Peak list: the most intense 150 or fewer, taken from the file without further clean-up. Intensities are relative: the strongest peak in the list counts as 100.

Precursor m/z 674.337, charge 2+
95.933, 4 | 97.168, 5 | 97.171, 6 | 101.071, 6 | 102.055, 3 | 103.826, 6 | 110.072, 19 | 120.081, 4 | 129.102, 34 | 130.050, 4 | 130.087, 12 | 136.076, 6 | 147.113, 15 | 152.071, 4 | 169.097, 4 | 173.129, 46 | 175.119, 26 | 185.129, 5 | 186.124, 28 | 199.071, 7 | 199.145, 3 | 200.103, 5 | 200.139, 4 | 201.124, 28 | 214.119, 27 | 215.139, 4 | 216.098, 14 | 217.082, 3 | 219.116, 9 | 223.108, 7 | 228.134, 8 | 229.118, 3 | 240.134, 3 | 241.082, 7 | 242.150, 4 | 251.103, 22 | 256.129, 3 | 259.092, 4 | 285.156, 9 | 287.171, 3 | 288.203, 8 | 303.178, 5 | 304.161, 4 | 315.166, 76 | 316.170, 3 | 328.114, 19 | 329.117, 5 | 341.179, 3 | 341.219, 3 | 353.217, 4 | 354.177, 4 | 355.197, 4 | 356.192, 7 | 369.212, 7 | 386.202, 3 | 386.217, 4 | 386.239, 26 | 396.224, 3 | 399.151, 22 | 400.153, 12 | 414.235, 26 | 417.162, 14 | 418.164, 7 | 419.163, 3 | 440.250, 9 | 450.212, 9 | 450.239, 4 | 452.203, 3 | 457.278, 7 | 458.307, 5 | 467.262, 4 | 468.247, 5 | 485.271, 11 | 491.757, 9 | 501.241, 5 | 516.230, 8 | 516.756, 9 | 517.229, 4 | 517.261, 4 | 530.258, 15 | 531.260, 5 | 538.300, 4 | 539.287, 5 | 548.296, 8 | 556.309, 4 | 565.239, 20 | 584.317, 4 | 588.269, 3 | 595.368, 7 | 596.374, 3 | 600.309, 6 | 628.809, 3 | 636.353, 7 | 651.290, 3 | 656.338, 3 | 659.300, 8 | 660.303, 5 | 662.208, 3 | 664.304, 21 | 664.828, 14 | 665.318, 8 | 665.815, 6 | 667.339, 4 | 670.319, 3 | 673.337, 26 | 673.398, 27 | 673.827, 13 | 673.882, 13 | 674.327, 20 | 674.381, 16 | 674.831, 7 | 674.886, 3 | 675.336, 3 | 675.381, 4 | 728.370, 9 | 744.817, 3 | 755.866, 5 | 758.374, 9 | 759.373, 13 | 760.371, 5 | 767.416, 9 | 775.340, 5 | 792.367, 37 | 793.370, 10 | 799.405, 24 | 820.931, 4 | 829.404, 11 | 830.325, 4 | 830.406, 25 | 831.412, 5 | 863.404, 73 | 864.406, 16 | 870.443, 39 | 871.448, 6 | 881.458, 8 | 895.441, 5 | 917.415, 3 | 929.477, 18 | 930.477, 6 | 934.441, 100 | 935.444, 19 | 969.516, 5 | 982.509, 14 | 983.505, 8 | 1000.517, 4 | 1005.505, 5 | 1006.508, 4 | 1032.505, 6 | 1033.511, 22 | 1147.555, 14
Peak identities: y1+ +R 175.12, y2+ +Q 303.18, y3+ +M[+15.9949] 450.21, y4+ +D 565.24, y5+ +V 664.30, y6+ +Q 792.37, y7+ +A 863.40, y8+ +A 934.44, y9+ +V 1033.51, y10+ +N 1147.56, b2+ +SL 201.12, b3+ +N 315.17, b4+ +V 414.24, b5+ +A 485.27, b6+ +A 556.31, y3-CH4SO+ 386.22, y4-CH4SO+ 501.24, y5-CH4SO+ 600.31, y6-CH4SO+ 728.37, y6-NH3+ 775.34, y7-CH4SO+ 799.41, y8-CH4SO+ 870.44, y8-NH3+ 917.42, y9-CH4SO+ 969.52, b4-H2O+ 396.22, b5-H2O+ 467.26, b5-NH3+ 468.25, b6-H2O+ 538.30, b6-NH3+ 539.29, b7-NH3+ 667.34, a2+ 173.13, a3+ 287.17, a4+ 386.24, a5+ 457.28, int(NV-CO) 186.12, int(AQ) 200.10, int(LN-CO) 200.14, int(NV) 214.12, int(LN) 228.13, int(VAA) 242.15, int(NVA) 285.16, int(NVAA) 356.19, Imm-Q 101.07, b3+ isotope 316.17, y6+ isotope 793.37, y7+ isotope 864.41, y8-CH4SO+ isotope 871.45, y8+ isotope 935.44
Possible peptides: {"SLNVAAQVDM[+15.9949]QR": 0.99}
Elemental formula: C54H94N18O20S | Bonds covered: 10 of 11 | Taxon: Drosophila melanogaster | Neutral mass: 1346.659 Da | Order not shown by the fragments: S1-L2

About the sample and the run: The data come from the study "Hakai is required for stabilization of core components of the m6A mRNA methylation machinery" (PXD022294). Biological source: Drosophila melanogaster. Recorded for this sample: strain: S2R+; material: cells; genotype: control knockdown (lacZ dsRNA). Protease for the digest: trypsin. The peptide ions were fragmented by HCD; the mass spectrometer was Q Exactive Plus.